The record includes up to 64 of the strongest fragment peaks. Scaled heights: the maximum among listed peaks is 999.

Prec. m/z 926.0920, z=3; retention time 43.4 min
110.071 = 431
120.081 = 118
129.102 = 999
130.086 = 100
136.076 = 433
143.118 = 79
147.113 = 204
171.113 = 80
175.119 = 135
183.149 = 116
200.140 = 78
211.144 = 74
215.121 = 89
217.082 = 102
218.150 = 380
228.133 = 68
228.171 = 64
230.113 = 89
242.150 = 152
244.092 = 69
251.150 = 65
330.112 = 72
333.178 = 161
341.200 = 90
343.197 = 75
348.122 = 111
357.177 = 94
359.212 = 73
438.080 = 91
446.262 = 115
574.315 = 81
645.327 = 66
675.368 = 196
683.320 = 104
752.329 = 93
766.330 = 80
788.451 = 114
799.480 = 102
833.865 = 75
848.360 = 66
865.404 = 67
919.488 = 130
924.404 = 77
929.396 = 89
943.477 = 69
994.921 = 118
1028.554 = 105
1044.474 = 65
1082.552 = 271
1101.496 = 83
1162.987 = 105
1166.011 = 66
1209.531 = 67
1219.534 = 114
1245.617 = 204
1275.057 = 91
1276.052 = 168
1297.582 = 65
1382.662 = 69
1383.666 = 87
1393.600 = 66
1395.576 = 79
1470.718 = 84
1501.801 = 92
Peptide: KVMSELQ(deam)DMDESHYYMITQLDAK (prob. 0.50); none of these (prob. 0.50)
Marked peaks:
m/z 129.102: y1-H2O
m/z 136.076: Imm-Y
m/z 110.071: Imm-H
m/z 218.150: y2
m/z 1082.552: y9
m/z 1245.617: y10
m/z 147.113: y1
m/z 675.368: y6
m/z 333.178: y3
m/z 242.150: int QL
m/z 919.488: y8
m/z 994.921: b16^2
m/z 446.262: y4
m/z 788.451: y7
m/z 348.122: int MSE
m/z 683.320: y11-NH3^2
m/z 217.082: int SE
m/z 130.086: y1-NH3
m/z 357.177: int QLD
m/z 1275.057: y21^2
m/z 341.200: b3-H2O
m/z 215.121: y4-NH3^2
m/z 929.396: b15^2
m/z 230.113: int TQ
m/z 1383.666: y11 13C
m/z 1101.496: y18^2
m/z 574.315: y5
m/z 766.330: b13^2
m/z 200.140: y2-H2O
m/z 343.197: int ITQ
m/z 211.144: b2-NH3
m/z 359.212: b3
m/z 330.112: int MSE-H2O
m/z 1382.662: y11
m/z 1209.531: y20^2
m/z 1166.011: b19^2
m/z 228.171: b2

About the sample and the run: The specimen is from Prevotella intermedia ATCC 25611 = DSM 20706. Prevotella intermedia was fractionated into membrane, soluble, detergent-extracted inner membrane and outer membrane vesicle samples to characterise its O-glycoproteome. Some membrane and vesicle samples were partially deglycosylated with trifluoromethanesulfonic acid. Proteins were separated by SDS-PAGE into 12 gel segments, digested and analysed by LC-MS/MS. Experimental condition: strain: ATCC 25611. The peptides result from digestion with trypsin. Acquisition instrument: Orbitrap Fusion Lumos.